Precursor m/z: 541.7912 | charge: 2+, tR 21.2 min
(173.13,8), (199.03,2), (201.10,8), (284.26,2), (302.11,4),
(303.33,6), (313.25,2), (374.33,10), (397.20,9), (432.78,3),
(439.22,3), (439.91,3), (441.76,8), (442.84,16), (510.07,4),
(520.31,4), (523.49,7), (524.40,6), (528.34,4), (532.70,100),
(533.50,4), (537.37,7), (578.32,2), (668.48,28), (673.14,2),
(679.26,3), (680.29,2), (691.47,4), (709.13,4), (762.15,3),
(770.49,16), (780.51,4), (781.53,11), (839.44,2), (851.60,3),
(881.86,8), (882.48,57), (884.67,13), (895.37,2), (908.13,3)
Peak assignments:
p-H2O++	532.70
y7	882.48
y5	668.48
y6	781.53
y3	374.33
b4-H2O	397.20
a2	173.13
b2	201.10
y4	537.37
y2	303.33
b5-H2O	528.34
y4-NH3	520.31
b3	302.11
b7	780.51
b6-H2O	691.47
b3-H2O	284.26
Potential peptides:
1) TVTIMYAQR 0.90
Theoretical neutral mass: 1081.5590 Da
Precursor mass error: +8.2 ppm
Intensity explained: 68%
Cleavages seen: 6 of 8
Source protein: Copper amine oxidase-like N-terminal domain-containing protein (CLNEO_01590, A0A136WHZ4)
Precursor neutral mass: 1081.568 Da
Order not fixed by the main ion series: T1-V2, Q8-R9

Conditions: Species listed for the study: Acetobacterium wieringae and Anaerotignum neopropionicum DSM 3847. Sample details: strain: Acetobacterium wieringae strain JM + Anaerotignum neopropionicum DSM 3847; material: cell pellet; treatment: carbon monoxide with 20 mM acetate; medium: basal medium with 1 mM formate, 0.1 g/L yeast extract, 20 mM acetate, CO/N2/CO2 (50:30:20) headspace; time: day 4; extract: SDS lysate, in-gel trypsin digest; fraction: gel slice 1. Protease used: trypsin. Instrument = LTQ Orbitrap; fragmentation = CID. Low-resolution MS/MS; allow 0.5 m/z on fragment masses.